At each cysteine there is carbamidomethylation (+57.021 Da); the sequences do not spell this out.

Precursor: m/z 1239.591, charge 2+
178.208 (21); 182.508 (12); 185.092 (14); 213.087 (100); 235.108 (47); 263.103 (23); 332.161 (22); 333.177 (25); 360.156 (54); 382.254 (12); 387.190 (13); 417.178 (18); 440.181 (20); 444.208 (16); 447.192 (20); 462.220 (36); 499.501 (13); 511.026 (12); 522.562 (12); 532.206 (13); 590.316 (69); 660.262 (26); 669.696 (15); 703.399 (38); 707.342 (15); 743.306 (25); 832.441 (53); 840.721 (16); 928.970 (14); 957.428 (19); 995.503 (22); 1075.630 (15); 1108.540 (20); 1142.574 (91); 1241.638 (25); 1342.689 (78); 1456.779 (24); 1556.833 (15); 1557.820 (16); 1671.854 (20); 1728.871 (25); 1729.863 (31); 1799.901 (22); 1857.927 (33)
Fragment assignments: y3 +GEK at 333.177; y4 +E at 462.220; y5 +K at 590.316; y6 +I at 703.399; y7 +E at 832.441; y8 +Y at 995.503; y9 +F at 1142.574; y10 +V at 1241.638; y11 +T at 1342.689; y13 +TI at 1556.833; y14 +D at 1671.854; y15 +G at 1728.871; y16 +A at 1799.901; y17^2+ +G at 928.970; y20^2+ +PDF at 1108.540; b2 +DF at 263.103; b3 +P at 360.156; y4-H2O at 444.208; a2 at 235.108; a3 at 332.161; internal PD-CO at 185.092; internal PD at 213.087; internal GDTI at 387.190; internal PDFG at 417.178; internal FYE at 440.181; y15 isotope at 1729.863
Sequences that fit:
  DFPDFGAGDTITVFYEIKEGEK, 99%
PTMs: none
Molecular formula: C114H164N24O38
Calculated monoisotopic mass: 2477.1638 Da
Bond coverage: 16 of 21
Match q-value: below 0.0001
Source protein: Large ribosomal subunit protein bL19 (rplS, A5FHV5)
Protein positions: 17-38
Species: Flavobacterium johnsoniae
Observed mass: 2477.167 Da
Stretches of unproven order: D1-F2, D4-F5, T10-I11, G20-K22

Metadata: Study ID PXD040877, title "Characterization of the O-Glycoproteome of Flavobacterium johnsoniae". Taxon: Flavobacterium johnsoniae UW101. Sample details: strain: UW101; extract: SDS-PAGE gel bands, trypsin digest. Cleavage enzyme: trypsin. Instrument: Orbitrap Fusion Lumos.